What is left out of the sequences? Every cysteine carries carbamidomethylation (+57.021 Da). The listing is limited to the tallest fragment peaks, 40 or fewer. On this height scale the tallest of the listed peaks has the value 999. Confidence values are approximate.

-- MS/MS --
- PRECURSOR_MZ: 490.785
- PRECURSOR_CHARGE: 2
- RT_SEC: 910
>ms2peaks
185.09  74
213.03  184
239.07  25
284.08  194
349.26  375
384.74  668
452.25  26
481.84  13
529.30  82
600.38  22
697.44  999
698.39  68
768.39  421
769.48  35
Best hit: VLAPAPQER, probability 99%
Mods: none
Calculated monoisotopic mass: 979.5451 Da
Bond coverage: 4 of 8
From protein: Small ribosomal subunit protein eS17A (rps1701, O42984)
Organism: Schizosaccharomyces pombe
Residues whose order the peaks leave open: V1-L2, P6-R9
What each peak is: 185.09: a2; 213.03: b2; 284.08: b3; 349.26: y6^2+; 384.74: y7^2+; 452.25: b5; 529.30: y4; 600.38: y5; 697.44: y6; 698.39: y6 M+1; 768.39: y7; 769.48: y7 M+1

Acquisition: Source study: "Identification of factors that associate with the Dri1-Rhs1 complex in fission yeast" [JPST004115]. Organism(s): Schizosaccharomyces pombe. Experimental condition: treatment: Dri1-Rhs1 complex pull-down. The peptides come from proteins digested with trypsin. Mass spectrometer used: LTQ Orbitrap. MS2 resolution: low (0.5 m/z tolerance).